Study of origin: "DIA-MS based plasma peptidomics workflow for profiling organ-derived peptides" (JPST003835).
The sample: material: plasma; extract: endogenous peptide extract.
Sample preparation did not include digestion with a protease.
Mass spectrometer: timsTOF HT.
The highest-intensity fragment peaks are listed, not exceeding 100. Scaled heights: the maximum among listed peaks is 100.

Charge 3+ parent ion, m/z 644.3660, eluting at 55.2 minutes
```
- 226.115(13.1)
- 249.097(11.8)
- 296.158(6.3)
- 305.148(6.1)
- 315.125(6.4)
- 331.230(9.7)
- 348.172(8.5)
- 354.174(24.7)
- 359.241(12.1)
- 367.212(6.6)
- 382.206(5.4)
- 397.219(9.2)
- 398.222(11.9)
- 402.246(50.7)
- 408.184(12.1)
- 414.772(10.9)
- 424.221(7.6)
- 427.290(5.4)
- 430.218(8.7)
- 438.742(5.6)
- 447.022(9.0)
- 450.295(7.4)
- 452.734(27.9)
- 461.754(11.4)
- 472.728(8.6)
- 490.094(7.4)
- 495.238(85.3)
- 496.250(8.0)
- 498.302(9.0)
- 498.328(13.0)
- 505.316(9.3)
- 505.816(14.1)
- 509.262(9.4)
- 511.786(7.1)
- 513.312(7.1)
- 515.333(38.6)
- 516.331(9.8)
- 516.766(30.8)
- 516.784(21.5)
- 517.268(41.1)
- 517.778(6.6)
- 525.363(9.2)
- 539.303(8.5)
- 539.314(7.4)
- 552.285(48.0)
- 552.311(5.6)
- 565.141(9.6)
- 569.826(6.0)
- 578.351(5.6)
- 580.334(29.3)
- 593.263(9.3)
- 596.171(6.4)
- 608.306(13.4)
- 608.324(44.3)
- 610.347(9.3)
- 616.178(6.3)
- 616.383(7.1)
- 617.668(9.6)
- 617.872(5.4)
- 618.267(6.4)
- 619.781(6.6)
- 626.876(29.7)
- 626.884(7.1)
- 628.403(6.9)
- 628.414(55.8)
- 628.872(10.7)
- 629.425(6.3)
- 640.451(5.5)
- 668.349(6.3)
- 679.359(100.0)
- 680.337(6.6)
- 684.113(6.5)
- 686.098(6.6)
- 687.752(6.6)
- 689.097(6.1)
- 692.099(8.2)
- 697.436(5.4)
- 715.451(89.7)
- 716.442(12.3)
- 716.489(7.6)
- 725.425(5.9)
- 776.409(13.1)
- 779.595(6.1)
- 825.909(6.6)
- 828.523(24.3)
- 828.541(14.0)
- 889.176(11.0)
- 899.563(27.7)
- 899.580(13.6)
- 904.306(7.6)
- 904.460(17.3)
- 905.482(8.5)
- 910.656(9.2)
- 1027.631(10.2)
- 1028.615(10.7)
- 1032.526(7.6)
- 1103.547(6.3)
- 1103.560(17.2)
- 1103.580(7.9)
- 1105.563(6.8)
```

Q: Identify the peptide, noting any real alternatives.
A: [Gln->pyro-Glu]-QHVFLAPQQALSLLQRV
Confidence: 99%

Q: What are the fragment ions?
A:
| m/z | ion |
|---|---|
| 249.10 | b2 |
| 348.17 | b3 |
| 354.17 | PQQ internal |
| 402.25 | y3 |
| 414.77 | y7²⁺ |
| 427.29 | LSLL internal |
| 450.30 | y8²⁺ |
| 452.73 | b8²⁺ |
| 495.24 | b4 |
| 498.30 | y4-NH3 |
| 505.32 | y9-H2O²⁺ |
| 515.33 | y4 |
| 516.77 | b9²⁺ |
| 552.29 | b10²⁺ |
| 569.83 | y10-NH3²⁺ |
| 578.35 | y10²⁺ |
| 608.32 | b5 |
| 617.87 | y11-H2O²⁺ |
| 626.88 | y11²⁺ |
| 628.41 | y5 |
| 679.36 | b6 |
| 697.44 | y6-H2O |
| 715.45 | y6 |
| 776.41 | b7 |
| 828.52 | y7 |
| 899.56 | y8 |
| 904.46 | b8 |
| 1027.63 | y9 |
| 1032.53 | b9 |
| 1103.56 | b10 |

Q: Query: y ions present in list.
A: y3, y4, y5, y6, y7, y8, y9, y10 and y11.

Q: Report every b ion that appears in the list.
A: b2, b3, b4, b5, b6, b7, b8, b9 and b10.

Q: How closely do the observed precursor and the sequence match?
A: We calculate m/z 644.3669, so the error is -1.4 ppm.